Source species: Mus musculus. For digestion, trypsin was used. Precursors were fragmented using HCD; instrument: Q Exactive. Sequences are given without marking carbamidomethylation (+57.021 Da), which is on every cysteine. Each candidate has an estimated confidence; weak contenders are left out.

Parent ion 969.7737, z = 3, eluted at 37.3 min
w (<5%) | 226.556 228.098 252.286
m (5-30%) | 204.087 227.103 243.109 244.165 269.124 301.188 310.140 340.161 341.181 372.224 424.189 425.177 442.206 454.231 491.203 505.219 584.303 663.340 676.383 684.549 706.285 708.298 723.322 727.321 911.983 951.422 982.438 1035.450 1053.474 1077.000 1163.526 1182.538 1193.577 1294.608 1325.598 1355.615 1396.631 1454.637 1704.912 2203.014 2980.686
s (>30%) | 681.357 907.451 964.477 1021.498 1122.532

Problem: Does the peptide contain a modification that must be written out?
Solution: The answer is no.

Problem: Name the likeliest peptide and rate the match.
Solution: GQGAGAGGGSGPGAAGAGSAGCTATGGPEPPDAGPK
Match confidence: almost certain, 99%

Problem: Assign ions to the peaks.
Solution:
681.357,y7
1021.498,y11
1122.532,y12
907.451,y9
964.477,y10
372.224,y4
1193.577,y13
301.188,y3
1053.474,b15
454.231,y9++
227.103,int. PE
425.177,b6-NH3
1396.631,b20
982.438,b14
1294.608,y14
424.189,b6-H2O
341.181,y7++
663.340,y7-H2O
1035.450,b15-H2O
442.206,b6
1163.526,b17-H2O
1325.598,b19
584.303,y6
1454.637,y15
243.109,b3
244.165,y2
310.140,int. PPD